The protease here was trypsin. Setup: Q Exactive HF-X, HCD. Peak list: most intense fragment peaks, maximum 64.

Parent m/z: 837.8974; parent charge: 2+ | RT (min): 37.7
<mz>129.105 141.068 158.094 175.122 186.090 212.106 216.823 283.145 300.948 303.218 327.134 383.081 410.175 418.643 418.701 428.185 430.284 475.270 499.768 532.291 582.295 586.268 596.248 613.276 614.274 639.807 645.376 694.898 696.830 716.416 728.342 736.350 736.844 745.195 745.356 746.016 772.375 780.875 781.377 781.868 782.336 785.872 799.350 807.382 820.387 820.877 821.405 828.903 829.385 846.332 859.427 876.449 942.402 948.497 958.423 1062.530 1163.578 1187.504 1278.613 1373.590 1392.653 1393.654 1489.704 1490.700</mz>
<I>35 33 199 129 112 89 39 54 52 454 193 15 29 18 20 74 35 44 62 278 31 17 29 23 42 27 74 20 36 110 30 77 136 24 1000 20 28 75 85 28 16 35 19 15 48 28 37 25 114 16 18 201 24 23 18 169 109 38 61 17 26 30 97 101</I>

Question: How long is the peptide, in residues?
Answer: Peptide length = 15 residues.

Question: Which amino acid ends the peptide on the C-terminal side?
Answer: Arginine, symbol R.

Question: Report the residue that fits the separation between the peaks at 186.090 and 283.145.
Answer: Observed 97.055, residue mass 97.053, matched to proline (P).

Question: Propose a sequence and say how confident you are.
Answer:
- NAPNDTWC(+57.02)AIGGDKR [99%]

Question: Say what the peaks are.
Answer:
175.12	y1 +R
303.22	y2 +K
475.27	y4 +GD
532.29	y5 +G
645.38	y6 +I
716.42	y7 +A
876.45	y8 +C(+57.02)
1062.53	y9 +W
1163.58	y10 +T
582.30	y10++
1278.61	y11 +D
639.81	y11++
1392.65	y12 +N
696.83	y12++
1489.70	y13 +P
745.36	y13++
780.88	y14++ +A
186.09	b2 +NA
283.15	b3 +P
799.35	b7
859.43	y8-NH3
736.35	y13-H2O++
736.84	y13-NH3++
158.09	a2
829.39	prec-NH3++
212.11	PN internal
327.13	PND internal
428.19	PNDT internal
781.38	y14++ iso1
1393.65	y12 iso1
1490.70	y13 iso1

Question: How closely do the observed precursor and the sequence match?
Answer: With a calculated m/z of 837.8863, the error comes to +13.3 ppm.

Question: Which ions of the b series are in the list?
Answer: b2, b3 and b7.

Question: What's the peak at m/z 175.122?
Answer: The ion y1 gives the peak at m/z 175.122; it corresponds to the last residue (R), charge 1+.